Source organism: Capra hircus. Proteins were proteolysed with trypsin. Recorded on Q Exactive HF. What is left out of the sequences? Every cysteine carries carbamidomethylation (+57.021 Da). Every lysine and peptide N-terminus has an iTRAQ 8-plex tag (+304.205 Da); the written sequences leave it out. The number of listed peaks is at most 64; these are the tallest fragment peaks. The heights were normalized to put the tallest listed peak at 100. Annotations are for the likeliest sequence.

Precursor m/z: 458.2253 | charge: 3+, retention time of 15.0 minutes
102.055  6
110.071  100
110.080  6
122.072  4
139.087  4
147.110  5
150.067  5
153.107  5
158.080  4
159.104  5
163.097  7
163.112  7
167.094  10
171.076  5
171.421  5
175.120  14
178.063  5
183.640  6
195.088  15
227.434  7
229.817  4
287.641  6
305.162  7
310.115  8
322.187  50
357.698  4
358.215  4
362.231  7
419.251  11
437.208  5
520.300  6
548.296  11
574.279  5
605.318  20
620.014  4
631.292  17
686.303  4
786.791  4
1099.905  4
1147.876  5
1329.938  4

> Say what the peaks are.
110.071 [imm(H)]; 322.187 [y(2)]; 605.318 [b(4)]; 631.292 [y(5)]; 195.088 [GH internal]; 175.120 [y(1)]; 548.296 [b(3)]; 419.251 [b(2)]; 167.094 [GH-CO internal]; 310.115 [GHD internal]; 362.231 [b(1)]; 305.162 [y(2)-NH3]; 520.300 [a(3)]; 102.055 [imm(E)]; 287.641 [y(4)++]; 574.279 [y(4)]; 437.208 [y(3)]

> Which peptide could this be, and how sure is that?
GGEGHGHDFR (prob. 99%)

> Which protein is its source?
RNA binding motif protein 6 (RBM6, A0A452DUA2), residues 87 to 96 (other genes whose proteins hold it: 2).